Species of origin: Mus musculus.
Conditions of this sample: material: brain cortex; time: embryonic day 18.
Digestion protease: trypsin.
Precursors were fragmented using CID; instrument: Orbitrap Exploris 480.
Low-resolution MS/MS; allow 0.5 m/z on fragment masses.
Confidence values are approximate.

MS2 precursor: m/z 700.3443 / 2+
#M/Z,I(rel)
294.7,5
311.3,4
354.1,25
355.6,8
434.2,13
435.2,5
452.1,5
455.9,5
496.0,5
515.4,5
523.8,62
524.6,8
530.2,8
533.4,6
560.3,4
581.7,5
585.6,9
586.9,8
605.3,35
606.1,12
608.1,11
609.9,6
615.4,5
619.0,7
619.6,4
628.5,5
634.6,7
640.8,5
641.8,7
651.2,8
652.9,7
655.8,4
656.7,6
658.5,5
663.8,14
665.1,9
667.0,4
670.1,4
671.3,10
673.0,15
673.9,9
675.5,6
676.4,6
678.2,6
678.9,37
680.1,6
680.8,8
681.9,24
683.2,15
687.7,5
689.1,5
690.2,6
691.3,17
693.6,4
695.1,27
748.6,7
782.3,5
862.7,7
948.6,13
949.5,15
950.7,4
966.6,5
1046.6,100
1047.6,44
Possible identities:
#1 [Carbamyl]-FYPSDITVTWK | 0.80
Fragment ions: b2 354.1, y3 434.2, y3 13C 435.2, y9++ 523.8, y4 533.4, y10++ 605.3, prec-H2O++ 691.3, b8-H2O 948.6, y8 949.5, b8 966.6, y9 1046.6, y9 13C 1047.6